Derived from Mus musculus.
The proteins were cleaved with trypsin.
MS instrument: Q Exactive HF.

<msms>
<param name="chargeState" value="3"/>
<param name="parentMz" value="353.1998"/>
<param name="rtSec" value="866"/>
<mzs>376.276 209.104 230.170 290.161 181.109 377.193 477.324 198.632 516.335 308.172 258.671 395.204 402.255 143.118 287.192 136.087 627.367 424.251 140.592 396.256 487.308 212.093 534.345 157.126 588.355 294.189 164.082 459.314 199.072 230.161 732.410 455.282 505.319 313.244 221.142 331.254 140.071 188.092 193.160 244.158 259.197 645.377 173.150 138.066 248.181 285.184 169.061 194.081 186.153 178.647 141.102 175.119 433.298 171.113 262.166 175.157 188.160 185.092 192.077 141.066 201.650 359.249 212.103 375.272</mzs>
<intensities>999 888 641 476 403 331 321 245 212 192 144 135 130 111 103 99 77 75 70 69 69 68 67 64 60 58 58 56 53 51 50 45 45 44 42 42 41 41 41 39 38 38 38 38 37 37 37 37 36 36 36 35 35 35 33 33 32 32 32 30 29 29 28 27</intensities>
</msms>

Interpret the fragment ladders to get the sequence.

The precursor ion at m/z 353.1998 carries charge 3+, so its neutral mass is 1056.578 Da.

From the C-terminus, the y series, with water plus one proton (19.018) as its origin:
y1 376.276: +357.258 = K(+229.16)
y2 477.324: +101.048 = T
y3 534.345: +57.021 = G
Whole peptide (MH+) minus the last y ion: 523.24 = a stretch that the mass alone does not identify

The b series is read from the N-terminus and starts from a proton (1.007):
b2 209.104: +208.097 = a gap consistent with A + H
b3 308.172: +99.068 = V
b4 395.204: +87.032 = S

From b 395.204, y 534.345 and the neutral mass: 129.04 = E

From these steps alone: [208.097]VSEGTK[TMT6plex].

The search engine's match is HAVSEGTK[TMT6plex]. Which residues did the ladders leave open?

The gap of 208.097 is HA, calculated 208.096.
Peptide mass: 1056.577 Da (calculated).

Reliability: 0.99
Assignments: y1 at 376.28; y2 at 477.32; y3 at 534.35; b2 at 209.10; b3 at 308.17; b4 at 395.20; y1-NH3 at 359.25; y2-H2O at 459.31; y2-H2O++ at 230.16; y3-H2O at 516.34; y3-H2O++ at 258.67; y4-H2O at 645.38; y5-H2O at 732.41; b3-H2O at 290.16; b4-H2O at 377.19; a2 at 181.11; internal AV-CO at 143.12; internal AV at 171.11; intact tag at 230.17